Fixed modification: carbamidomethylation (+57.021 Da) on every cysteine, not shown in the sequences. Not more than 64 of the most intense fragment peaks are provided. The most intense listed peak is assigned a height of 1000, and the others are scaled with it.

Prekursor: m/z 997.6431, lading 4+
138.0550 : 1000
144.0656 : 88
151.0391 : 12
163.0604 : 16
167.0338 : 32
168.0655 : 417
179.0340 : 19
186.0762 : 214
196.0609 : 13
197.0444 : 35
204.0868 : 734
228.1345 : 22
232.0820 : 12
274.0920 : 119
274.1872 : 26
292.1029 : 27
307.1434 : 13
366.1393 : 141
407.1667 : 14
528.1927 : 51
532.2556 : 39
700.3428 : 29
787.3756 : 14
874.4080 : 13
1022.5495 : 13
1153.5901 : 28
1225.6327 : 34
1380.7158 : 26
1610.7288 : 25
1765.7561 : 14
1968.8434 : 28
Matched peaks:
138.0550,HexNAc fragment oxonium
144.0656,HexNAc fragment oxonium
168.0655,HexNAc-2H2O oxonium
186.0762,HexNAc-H2O oxonium
204.0868,HexNAc oxonium
274.0920,NeuAc-H2O oxonium
292.1029,NeuAc oxonium
307.1434,y2
366.1393,HexHexNAc oxonium
528.1927,Hex2HexNAc oxonium
532.2556,y4
700.3428,y6
787.3756,y7
874.4080,y8
1765.7561,Y0
1968.8434,Y1
Best candidate: LSCNSSGWSSPAPQCK with an N-glycan of about 2222 Da, composition not settled (0.90)
Observed mass: 3986.543 Da

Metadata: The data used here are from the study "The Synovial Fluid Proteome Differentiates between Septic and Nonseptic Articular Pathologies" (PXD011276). The biological material was derived from Equus caballus. Cleavage enzyme: trypsin. Which instrument? Q Exactive.